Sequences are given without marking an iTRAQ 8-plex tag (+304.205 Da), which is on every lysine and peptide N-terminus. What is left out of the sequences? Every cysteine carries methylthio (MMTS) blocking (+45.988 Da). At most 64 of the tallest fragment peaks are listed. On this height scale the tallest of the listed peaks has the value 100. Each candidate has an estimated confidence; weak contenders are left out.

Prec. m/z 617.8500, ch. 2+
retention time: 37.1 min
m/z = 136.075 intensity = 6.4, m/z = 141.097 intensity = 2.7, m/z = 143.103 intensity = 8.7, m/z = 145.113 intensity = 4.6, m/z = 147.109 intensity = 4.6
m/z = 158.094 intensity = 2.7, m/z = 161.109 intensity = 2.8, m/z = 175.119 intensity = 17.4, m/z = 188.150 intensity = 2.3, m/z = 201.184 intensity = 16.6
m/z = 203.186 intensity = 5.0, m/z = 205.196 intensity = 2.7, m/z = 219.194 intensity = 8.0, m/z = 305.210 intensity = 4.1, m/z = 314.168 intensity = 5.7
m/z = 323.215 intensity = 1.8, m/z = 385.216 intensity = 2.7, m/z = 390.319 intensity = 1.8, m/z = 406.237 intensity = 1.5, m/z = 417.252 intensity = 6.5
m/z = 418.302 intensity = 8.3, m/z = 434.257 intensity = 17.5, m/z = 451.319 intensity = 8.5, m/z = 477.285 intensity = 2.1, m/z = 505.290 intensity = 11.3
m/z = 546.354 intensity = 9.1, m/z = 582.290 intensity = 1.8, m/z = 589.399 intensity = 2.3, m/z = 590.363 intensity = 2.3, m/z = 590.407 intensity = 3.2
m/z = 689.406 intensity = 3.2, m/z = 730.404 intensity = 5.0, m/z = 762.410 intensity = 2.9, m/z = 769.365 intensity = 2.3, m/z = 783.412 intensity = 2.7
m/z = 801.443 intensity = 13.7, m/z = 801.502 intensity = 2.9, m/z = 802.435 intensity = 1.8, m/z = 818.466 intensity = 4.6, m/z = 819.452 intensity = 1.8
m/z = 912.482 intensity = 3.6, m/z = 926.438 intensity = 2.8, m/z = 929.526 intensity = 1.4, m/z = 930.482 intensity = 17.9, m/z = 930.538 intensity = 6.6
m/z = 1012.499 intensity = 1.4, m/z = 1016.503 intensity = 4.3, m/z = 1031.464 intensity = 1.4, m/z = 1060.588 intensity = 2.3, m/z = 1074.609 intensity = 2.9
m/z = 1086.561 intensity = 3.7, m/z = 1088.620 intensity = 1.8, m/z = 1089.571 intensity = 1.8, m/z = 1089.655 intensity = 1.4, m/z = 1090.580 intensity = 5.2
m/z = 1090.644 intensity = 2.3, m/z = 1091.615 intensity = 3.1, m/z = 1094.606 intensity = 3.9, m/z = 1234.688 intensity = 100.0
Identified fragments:
175.119  y1 +R
417.252  y3 +LE
730.404  y6 +IAE
801.443  y7 +A
434.257  b1 +E
505.290  b2 +A
689.406  b4 +IA
818.466  b5 +E
1060.588  b7 +LE
158.094  y1-NH3
Suggested sequence: EAIAELER [very likely]
Monoisotopic mass: 1233.6872 Da
Matched intensity: 22%
Protein match: Plectin (PLEC, Q15149)
Observed mass: 1233.685 Da
Residues the ladder does not order: I3-A4, L6-E7

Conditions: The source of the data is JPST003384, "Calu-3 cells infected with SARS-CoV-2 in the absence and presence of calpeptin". Origin (species): Homo sapiens. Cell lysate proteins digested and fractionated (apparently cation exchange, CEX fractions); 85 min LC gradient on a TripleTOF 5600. Conditions of this sample: strain: Calu-3; material: cells. The sample was digested using trypsin. The peptides were measured on TripleTOF 5600.